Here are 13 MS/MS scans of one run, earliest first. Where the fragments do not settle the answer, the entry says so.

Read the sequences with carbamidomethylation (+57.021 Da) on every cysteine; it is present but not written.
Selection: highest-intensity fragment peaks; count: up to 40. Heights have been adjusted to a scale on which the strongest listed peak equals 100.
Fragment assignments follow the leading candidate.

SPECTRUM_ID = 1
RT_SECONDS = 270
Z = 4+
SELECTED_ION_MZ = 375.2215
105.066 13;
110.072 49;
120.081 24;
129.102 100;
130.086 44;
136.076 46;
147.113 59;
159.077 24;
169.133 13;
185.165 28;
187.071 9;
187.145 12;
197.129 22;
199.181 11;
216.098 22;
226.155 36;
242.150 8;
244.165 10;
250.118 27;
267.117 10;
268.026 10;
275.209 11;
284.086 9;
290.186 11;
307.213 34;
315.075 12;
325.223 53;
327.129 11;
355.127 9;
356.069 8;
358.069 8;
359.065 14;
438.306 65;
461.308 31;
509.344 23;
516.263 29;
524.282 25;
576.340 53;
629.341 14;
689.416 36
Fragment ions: b2-NH3++ at 105.066, y1-H2O at 129.102, y1-NH3 at 130.086, y1 at 147.113, int GE-CO at 159.077, int PV-CO at 169.133, int GE at 187.071, int PV at 197.129, b2 at 226.155, y2 at 275.209, b3-H2O at 307.213, b3 at 325.223, b4 at 438.306, y4 at 461.308, b5 at 509.344, y5 at 576.340, y6 at 689.416
Proposed peptides:
1. KPVIANGEIDSVKK 0.99

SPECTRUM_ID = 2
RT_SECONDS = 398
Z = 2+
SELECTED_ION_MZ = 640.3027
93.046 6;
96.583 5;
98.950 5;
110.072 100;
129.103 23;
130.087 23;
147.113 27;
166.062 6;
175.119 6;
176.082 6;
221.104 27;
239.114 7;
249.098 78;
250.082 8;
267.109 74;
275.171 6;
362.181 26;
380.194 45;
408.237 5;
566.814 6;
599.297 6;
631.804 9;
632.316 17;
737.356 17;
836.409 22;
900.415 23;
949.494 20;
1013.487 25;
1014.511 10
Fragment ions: immonium H at 110.072, y1-H2O at 129.103, y1-NH3 at 130.087, y1 at 147.113, a2 at 239.114, b2-H2O at 249.098, b2 at 267.109, b3-H2O at 362.181, b3 at 380.194, y6 at 737.356, y7 at 900.415
Proposed peptides:
1. EHLYTM(ox)DNLK 0.90

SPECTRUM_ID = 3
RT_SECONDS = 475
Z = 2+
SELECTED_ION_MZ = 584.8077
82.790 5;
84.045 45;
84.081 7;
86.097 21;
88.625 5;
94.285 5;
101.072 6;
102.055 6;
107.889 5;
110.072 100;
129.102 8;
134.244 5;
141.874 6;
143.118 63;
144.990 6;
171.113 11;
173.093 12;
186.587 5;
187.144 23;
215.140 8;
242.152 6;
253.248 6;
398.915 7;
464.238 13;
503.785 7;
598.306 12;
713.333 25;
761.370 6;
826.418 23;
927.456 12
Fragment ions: immonium L/I at 86.097, immonium H at 110.072, a2 at 143.118, b2 at 171.113, int AT at 173.093, int TL-CO at 187.144, int TL at 215.140, b3 at 242.152, y8++ at 464.238, y5 at 598.306, y6 at 713.333, y7 at 826.418, y8 at 927.456
Proposed peptides:
1. GIATLDNATHR 0.99

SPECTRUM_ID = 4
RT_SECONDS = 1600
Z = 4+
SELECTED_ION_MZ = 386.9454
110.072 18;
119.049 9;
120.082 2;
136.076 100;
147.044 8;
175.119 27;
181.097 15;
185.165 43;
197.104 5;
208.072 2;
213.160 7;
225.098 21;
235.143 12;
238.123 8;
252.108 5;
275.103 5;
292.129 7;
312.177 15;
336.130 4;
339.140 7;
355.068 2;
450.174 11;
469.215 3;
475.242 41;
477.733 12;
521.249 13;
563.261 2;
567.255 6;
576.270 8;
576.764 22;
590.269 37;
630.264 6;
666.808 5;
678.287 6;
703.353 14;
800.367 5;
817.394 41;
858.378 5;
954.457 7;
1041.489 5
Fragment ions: immonium H at 110.072, immonium Y at 136.076, y1 at 175.119, a2 at 185.165, int SH-CO at 197.104, b2 at 213.160, int SH at 225.098, y3++ at 238.123, int HN at 252.108, int YQ at 292.129, y2 at 312.177, int SHN at 339.140, y7-NH3++ at 469.215, y3 at 475.242, y7++ at 477.733, y8++ at 521.249, y9-H2O++ at 576.270, y9-NH3++ at 576.764, y4 at 590.269, y10++ at 666.808, y5 at 703.353, y6-NH3 at 800.367, y6 at 817.394, y7 at 954.457, y8 at 1041.489
Proposed peptides:
1. LVYQSHNIDYHR 0.99

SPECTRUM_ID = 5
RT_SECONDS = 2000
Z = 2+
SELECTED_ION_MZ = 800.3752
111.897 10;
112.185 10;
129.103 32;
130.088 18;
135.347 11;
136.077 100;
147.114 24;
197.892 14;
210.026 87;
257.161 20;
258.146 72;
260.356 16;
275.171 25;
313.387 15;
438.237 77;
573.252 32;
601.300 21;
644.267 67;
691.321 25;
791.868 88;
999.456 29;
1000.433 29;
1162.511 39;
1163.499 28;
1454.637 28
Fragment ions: y1-H2O at 129.103, y1-NH3 at 130.088, immonium Y at 136.077, y1 at 147.114, y2-H2O at 257.161, y2-NH3 at 258.146, y2 at 275.171, y3 at 438.237, b9-NH3++ at 573.252, y4 at 601.300, b5 at 644.267, prec-NH3++ at 791.868, b8 at 999.456, b9 at 1162.511
Proposed peptides:
1. QRDEDLNQYYQK 0.90

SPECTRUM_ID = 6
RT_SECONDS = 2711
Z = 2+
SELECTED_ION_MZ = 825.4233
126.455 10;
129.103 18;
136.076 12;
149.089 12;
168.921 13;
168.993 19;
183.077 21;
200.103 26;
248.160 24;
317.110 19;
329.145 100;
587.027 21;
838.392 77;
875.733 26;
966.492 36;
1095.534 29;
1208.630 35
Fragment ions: y1-H2O at 129.103, immonium Y at 136.076, b2-NH3 at 183.077, b2 at 200.103, y2 at 248.160, b3 at 329.145, y8 at 838.392, y9 at 966.492, y10 at 1095.534, y11 at 1208.630
Proposed peptides:
1. AQEILEKPDAGSYTK 0.99

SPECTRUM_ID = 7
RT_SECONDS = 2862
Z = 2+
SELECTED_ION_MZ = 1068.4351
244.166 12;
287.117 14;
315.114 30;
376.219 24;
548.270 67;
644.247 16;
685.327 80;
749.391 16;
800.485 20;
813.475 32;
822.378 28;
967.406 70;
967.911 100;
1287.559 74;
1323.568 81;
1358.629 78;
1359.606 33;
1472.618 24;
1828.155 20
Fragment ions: int PGC at 315.114, y4 at 376.219, y6 at 548.270, y7 at 685.327, y8 at 822.378, y18++ at 967.406, y18++ isotope at 967.911, y12 at 1287.559, y14 at 1472.618
Proposed peptides:
1. DSPGCFNAGNMYHHGDGATK 0.90

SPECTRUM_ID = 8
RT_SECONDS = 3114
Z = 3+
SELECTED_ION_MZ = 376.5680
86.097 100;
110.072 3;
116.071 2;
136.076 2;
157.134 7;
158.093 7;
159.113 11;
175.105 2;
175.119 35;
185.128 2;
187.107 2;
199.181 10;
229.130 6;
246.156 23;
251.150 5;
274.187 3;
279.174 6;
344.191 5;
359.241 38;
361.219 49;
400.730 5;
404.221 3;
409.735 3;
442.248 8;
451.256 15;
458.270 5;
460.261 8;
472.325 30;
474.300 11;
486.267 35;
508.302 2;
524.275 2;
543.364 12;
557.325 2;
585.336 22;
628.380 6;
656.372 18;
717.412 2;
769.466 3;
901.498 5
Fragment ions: immonium L/I at 86.097, int AL-CO at 157.134, y1-NH3 at 158.093, y1 at 175.119, int AL at 185.128, y2-NH3 at 229.130, y2 at 246.156, y3 at 359.241, a4 at 458.270, y4 at 472.325, b4 at 486.267, y5 at 543.364, b5 at 585.336, a6 at 628.380, b6 at 656.372
Proposed peptides:
1. LRSEVALIAR 0.99

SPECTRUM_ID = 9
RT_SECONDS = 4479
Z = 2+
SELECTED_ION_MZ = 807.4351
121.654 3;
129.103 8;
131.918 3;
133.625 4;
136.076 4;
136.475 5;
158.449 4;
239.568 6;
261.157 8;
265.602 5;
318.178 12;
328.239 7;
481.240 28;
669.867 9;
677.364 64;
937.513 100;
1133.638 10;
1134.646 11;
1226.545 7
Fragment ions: y1-H2O at 129.103, immonium Y at 136.076, y2 at 261.157, y3 at 318.178, y4 at 481.240, y6 at 677.364, b9 at 937.513, b11 at 1133.638, b11 isotope at 1134.646
Proposed peptides:
1. APVREVLGDPVYGNK 0.90

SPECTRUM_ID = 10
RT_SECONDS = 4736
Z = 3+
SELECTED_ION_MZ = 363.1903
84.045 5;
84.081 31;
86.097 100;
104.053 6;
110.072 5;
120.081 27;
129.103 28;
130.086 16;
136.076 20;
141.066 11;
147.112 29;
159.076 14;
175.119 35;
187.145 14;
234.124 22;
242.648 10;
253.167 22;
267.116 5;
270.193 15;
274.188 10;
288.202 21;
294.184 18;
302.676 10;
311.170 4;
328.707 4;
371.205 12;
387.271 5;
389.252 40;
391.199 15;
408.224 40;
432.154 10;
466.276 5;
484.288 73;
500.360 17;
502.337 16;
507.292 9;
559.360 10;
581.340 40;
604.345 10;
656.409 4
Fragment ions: immonium E-H2O at 84.045, immonium L/I at 86.097, immonium M at 104.053, a2 at 159.076, y1 at 175.119, y2 at 288.202, y6++ at 328.707, y3 at 389.252, b4 at 432.154, y4 at 502.337, y5 at 559.360, y6 at 656.409
Proposed peptides:
1. GEMNPGITLR 0.99
Likely also present: LRVDPVNFK, charge 3, m/z 363.21; its peaks: y1 at 147.112, b2 at 270.193, y3 at 408.224, b4 at 484.288, y4 at 507.292, b5 at 581.340, y5 at 604.345

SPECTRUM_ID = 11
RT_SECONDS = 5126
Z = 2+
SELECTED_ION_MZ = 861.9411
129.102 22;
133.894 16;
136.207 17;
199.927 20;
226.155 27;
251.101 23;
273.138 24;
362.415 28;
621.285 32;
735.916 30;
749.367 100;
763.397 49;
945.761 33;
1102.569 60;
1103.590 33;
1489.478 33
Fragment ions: y1-H2O at 129.102, b2 at 226.155, y12++ at 749.367, y6 at 763.397, y9 at 1102.569
Proposed peptides:
1. KPHEEPEIPNYLEK 0.60

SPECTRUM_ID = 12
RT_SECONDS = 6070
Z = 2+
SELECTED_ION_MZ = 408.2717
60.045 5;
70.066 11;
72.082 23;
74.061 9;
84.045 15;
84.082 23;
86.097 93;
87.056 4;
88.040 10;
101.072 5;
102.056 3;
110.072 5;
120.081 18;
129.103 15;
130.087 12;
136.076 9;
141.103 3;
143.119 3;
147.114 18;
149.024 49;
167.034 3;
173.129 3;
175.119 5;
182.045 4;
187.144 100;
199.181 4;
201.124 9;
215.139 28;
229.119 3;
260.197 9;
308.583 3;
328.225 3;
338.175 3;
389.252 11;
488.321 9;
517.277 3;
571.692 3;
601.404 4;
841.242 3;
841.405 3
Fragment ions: immonium V at 72.082, a1 at 74.061, immonium L/I at 86.097, int VT-CO at 173.129, y1 at 175.119, a2 at 187.144, int VT at 201.124, b2 at 215.139, b3 at 328.225, y3 at 389.252, y4 at 488.321, y5 at 601.404
Proposed peptides:
1. TLLVTIR 0.90

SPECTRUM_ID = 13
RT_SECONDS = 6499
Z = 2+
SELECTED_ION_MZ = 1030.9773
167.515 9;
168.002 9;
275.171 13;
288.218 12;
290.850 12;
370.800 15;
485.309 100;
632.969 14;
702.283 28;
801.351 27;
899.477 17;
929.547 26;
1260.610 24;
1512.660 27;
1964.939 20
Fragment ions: y3 at 275.171, y5 at 485.309, b6 at 702.283, b7 at 801.351, y8 at 899.477, y11 at 1260.610
Proposed peptides:
1. DFSNTHVM(ox)VDYNHPLAGK 0.90

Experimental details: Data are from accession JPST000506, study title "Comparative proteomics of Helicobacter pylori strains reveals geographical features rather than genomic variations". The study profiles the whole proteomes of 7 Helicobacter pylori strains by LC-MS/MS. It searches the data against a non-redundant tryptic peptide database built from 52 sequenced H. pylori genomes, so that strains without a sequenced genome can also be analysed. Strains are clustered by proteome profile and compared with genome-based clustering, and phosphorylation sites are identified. Sample conditions: organism: Helicobacter pylori. The proteins underwent trypsin digestion.